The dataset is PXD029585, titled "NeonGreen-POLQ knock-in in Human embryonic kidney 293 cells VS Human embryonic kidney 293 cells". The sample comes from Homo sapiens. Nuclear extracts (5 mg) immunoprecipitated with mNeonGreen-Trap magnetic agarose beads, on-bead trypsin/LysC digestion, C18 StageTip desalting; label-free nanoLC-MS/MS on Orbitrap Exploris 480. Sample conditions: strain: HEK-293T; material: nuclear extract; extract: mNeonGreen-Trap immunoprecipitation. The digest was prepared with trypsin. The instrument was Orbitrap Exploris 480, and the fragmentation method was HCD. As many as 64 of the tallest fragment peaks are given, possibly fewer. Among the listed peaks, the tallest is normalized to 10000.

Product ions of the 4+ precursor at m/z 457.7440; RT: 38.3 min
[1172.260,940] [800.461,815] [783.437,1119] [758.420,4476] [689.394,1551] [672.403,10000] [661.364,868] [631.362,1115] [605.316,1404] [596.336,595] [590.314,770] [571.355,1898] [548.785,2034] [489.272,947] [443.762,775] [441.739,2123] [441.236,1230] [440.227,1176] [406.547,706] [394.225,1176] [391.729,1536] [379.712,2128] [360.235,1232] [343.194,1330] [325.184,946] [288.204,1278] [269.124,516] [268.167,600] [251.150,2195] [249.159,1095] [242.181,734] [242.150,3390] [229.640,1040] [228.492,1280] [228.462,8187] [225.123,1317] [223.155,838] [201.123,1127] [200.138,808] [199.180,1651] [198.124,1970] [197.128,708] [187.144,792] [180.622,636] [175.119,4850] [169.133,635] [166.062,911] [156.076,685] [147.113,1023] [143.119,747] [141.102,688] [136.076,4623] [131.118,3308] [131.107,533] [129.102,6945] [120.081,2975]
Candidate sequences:
- LHFDNCVLKPATEGKR, 99%
Mods: none
Elemental formula: C80H130N24O23S
Intensity explained: 22%
Cleavages seen: 8 of 15
Taxon: Homo sapiens
Stretches of unproven order: L1-H2, F3-L8, G14-K15
Peaks accounted for: 120.081 imm F | 175.119 y1 | 180.622 y3++ | 223.155 a2 | 251.150 b2 | 360.235 y3 | 379.712 y7++ | 443.762 y8++ | 489.272 y4 | 590.314 y5 | 661.364 y6 | 758.420 y7